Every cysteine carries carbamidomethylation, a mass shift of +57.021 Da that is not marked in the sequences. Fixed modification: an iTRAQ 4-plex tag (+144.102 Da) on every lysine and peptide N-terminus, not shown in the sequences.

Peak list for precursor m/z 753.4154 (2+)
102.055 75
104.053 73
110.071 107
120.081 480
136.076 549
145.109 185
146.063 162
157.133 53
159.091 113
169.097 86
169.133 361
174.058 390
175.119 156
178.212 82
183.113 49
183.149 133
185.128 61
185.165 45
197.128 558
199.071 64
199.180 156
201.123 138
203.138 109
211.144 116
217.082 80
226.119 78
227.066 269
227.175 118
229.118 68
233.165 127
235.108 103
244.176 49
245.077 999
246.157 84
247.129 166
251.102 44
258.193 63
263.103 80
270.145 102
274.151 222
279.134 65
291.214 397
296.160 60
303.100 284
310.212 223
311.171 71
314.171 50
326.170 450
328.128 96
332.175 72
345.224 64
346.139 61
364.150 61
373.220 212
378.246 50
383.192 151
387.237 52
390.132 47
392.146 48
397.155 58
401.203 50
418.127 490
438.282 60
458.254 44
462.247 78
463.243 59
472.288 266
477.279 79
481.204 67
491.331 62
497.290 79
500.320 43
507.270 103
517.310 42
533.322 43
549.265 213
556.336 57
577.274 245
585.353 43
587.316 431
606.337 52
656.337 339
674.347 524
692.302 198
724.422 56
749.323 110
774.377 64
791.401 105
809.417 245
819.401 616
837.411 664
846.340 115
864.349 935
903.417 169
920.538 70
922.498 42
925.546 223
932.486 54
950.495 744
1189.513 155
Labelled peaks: 247.129: y2 +LD | 556.336: y5 +PVI | 274.151: b1 +E | 373.220: b2 +V | 472.288: b3 +V | 587.316: b4 +D | 674.347: b5 +S | 837.411: b6 +Y | 950.495: b7 +L | 229.118: y2-H2O | 656.337: b5-H2O | 819.401: b6-H2O | 932.486: b7-H2O | 246.157: a1 | 345.224: a2 | 809.417: a6 | 922.498: a7 | 310.212: int LPV | 314.171: int VVD | 401.203: int VVDS | 102.055: imm. E | 136.076: imm. Y | 145.109: tag ion
Possible peptides:
1) EVVDSYLPVILD (confidence 0.99)
Modified residues: only the fixed ones; Formula: C67[13C]3H112N13[15N]O22; Theoretical neutral mass: 1504.8147 Da; Mass error: +1.1 ppm; Explained intensity: 34%; Backbone bonds with an ion: 8 of 11; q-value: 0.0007; Protein match: Prosaposin (Psap, Q61207); Order not shown by the fragments: P8-I10, L11-D12

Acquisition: The sample was prepared from Mus musculus. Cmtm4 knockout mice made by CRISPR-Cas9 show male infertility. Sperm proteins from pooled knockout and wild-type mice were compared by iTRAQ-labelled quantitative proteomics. Protease used: trypsin. Acquired on Q Exactive.